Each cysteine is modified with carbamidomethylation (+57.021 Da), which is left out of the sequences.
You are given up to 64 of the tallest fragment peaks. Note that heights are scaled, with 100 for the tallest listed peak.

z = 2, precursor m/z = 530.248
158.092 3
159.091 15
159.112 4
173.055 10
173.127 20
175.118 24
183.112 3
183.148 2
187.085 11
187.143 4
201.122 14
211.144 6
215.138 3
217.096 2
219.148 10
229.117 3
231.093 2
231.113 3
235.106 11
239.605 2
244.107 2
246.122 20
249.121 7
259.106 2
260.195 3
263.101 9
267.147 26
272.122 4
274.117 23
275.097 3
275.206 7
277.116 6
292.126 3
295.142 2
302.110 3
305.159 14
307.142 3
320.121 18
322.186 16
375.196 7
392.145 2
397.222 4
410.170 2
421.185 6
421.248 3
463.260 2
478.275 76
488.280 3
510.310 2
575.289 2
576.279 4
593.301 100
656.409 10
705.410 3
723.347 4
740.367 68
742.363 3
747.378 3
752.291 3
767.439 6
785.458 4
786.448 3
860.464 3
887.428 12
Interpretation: GDFFDGVFR 0.99
Mods: none; Chemical formula: C50H66N12O14; Calculated mass: 1058.4821 Da; Matched intensity: 63%; Bond coverage: 7 of 8; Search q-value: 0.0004; Order taken from the database: G1-D2
Identified fragments: 593.301 -> y5, 478.275 -> y4, 740.367 -> y6, 267.147 -> FF-CO internal, 175.118 -> y1, 320.121 -> b3, 322.186 -> y2, 305.159 -> y2-NH3, 887.428 -> y7, 235.106 -> DF-CO internal, 173.055 -> b2, 263.101 -> DF internal, 272.122 -> DGV internal, 576.279 -> y5-NH3, 723.347 -> y6-NH3, 302.110 -> b3-H2O, 292.126 -> a3, 158.092 -> y1-NH3, 421.248 -> y3, 410.170 -> DFF internal, 575.289 -> y5-H2O, 295.142 -> FF internal

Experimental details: The proteins had been digested by trypsin. Run on Q Exactive.